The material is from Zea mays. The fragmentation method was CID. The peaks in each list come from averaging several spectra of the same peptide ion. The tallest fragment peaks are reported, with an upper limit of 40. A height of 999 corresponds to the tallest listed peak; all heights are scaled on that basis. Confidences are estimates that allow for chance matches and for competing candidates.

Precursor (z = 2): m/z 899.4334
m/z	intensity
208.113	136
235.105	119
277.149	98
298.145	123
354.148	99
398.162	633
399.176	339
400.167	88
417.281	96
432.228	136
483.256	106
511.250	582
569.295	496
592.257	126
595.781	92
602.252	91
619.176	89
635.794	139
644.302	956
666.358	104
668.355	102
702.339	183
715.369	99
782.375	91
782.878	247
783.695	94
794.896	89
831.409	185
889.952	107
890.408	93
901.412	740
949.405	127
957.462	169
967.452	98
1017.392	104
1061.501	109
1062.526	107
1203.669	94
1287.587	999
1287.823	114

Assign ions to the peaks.
235.105: b2
277.149: internal-YL
398.162: b3
432.228: y3
483.256: a4
511.250: b4
569.295: y4
595.781: y9^2+
635.794: y10-NH3^2+
644.302: y10^2+
668.355: y5
782.375: y12^2+
831.409: y6
890.408: precursor-H2O^2+
949.405: b8-H2O
967.452: b8
1061.501: y8
1287.587: y10

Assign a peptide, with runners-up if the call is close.
AYYLPETEYVHWAR
Assignment confidence: confident, 99%
Runners-up: none

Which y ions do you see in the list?
y3, y4, y5, y6, y8, y9, y10 and y12.

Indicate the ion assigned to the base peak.
The ion at m/z 1287.587 is y10, corresponding to the last 10 residues (PETEYVHWAR), charge 1+.

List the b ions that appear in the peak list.
b2, b3, b4 and b8.

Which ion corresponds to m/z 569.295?
The signal at m/z 569.295 corresponds to y4, namely the last 4 residues (HWAR), charge 1+.